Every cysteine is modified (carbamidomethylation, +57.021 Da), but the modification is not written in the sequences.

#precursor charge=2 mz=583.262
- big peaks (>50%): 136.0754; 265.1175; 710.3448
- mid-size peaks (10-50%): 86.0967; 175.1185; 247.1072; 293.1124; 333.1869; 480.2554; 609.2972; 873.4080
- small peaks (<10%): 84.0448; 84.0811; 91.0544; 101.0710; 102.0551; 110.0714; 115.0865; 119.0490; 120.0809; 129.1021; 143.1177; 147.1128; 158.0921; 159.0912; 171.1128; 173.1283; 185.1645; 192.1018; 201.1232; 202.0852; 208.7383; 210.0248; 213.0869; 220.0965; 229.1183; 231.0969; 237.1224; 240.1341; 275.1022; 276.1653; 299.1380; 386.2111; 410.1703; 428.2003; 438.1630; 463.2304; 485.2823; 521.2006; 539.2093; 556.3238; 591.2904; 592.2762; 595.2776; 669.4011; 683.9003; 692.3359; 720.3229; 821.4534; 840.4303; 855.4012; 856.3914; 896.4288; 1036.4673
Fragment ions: 175.1185 y1; 276.1653 y2; 333.1869 y3; 480.2554 y4; 609.2972 y5; 710.3448 y6; 873.4080 y7; 1036.4673 y8; 293.1124 b2; 158.0921 y1-NH3; 463.2304 y4-NH3; 591.2904 y5-H2O; 592.2762 y5-NH3; 692.3359 y6-H2O; 855.4012 y7-H2O; 428.2003 y7-H2O²⁺; 275.1022 b2-H2O; 438.1630 b3-H2O; 539.2093 b4-H2O; 102.0551 a1; 265.1175 a2; 213.0869 TE-H2O internal; 231.0969 TE internal; 84.0448 imm. E-H2O; 120.0809 imm. F; 136.0754 imm. Y
Call: EYYTEFGTR, almost certain, 99%
Mods: none
Monoisotopic mass: 1164.5088 Da
Explained intensity: 72%
Observed mass: 1164.509 Da
Order not shown by the fragments: none

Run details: This one is from Amycolatopsis mediterranei S699. Proteome profiling compares wild type Amycolatopsis mediterranei S699 with the mutant DCO#34, which produces 24-desmethylrifamycin B, at 42 h and 96 h of growth to study how rifamycin and its analog are made. A strain that does not produce the analog serves as negative control. Recorded for this sample: material: cells. Enzymatic digestion was performed using trypsin. Analysis was carried out on Q Exactive.